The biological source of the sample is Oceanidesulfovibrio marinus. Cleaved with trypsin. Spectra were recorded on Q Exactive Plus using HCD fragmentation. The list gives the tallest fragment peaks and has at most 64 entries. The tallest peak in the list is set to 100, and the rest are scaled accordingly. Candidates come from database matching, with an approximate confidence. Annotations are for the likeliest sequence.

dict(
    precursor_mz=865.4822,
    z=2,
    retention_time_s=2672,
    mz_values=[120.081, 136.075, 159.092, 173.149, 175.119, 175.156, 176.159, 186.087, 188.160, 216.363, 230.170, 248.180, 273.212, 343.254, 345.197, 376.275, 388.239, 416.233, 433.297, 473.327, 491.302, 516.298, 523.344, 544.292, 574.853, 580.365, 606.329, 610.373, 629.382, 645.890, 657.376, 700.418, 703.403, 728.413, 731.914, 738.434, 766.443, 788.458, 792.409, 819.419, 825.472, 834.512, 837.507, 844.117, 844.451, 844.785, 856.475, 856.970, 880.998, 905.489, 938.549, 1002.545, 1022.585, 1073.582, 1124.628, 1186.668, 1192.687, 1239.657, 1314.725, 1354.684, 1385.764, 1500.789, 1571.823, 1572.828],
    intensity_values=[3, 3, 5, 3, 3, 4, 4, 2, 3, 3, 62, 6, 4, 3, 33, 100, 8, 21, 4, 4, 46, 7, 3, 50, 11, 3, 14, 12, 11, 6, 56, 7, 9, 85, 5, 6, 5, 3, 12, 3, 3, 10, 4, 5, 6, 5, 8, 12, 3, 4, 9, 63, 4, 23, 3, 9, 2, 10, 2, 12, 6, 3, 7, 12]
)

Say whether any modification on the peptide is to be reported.
Yes, a TMT 6/10/11-plex tag on the N-terminus and a TMT 6/10/11-plex tag on K11.

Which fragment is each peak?
y1 = 376.275, y2 = 491.302, y3 = 606.329, y4 = 792.409, y5 = 905.489, y6 = 1002.545, y7 = 1073.582, y8 = 1186.668, y9 = 1314.725, y10 = 1385.764, b1 = 345.197, b2 = 416.233, b3 = 544.292, b4 = 657.376, b5 = 728.413, b6 = 825.472, b7 = 938.549, b8 = 1124.628, b9 = 1239.657, b10 = 1354.684, a2 = 388.239, a3 = 516.298, a4 = 629.382, a5 = 700.418, precursor-18^2+ = 856.475, precursor-17^2+ = 856.970, W immonium = 159.092, intact tag = 230.170

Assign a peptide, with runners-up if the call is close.
(tmt)-DAQLAPLWDDK(tmt), 99%